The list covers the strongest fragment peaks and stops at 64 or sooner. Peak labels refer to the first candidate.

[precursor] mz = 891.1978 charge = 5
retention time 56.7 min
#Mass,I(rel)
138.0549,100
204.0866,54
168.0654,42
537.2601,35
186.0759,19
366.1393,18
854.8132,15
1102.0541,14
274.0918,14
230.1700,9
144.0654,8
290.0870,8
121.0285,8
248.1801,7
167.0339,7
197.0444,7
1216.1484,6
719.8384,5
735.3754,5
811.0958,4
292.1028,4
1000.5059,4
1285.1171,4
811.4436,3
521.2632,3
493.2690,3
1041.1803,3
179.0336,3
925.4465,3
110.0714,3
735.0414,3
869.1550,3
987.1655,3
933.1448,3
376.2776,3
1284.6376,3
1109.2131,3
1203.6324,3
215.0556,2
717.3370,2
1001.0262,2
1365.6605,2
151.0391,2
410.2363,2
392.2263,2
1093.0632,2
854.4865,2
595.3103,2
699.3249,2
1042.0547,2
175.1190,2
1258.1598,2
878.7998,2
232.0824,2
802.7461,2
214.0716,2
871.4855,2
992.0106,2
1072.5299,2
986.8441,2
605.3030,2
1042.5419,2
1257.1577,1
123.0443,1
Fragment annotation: immonium H at 110.0714; ox HexNAc fragment at 138.0549; ox HexNAc fragment at 144.0654; ox HexNAc-2H2O at 168.0654; ox HexNAc-H2O at 186.0759; ox HexNAc at 204.0866; cleaved tag at 230.1700; ox NeuAc-H2O at 274.0918; ox NeuAc at 292.1028; ox HexHexNAc at 366.1393; y1 at 376.2776; b8++ at 605.3030; Y1+++ at 735.0414; Y1+++ M+1 at 735.3754; Y2+++ at 802.7461; b6 at 925.4465; Y0++ at 1000.5059; b7 at 1072.5299; Y1++ at 1102.0541; Y3++ at 1284.6376; Y4++ at 1365.6605
Interpretation: (tmt)-HTEQAEFHVSDNK(tmt) with an N-glycan of about 2450 Da, composition not settled, taking the precursor as the M+2 isotope peak
Confidence in the match: very likely

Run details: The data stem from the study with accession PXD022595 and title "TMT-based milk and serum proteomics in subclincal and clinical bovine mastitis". Source organism: Bos taurus. The proteins underwent trypsin digestion. Measurements were performed with Q Exactive as the instrument.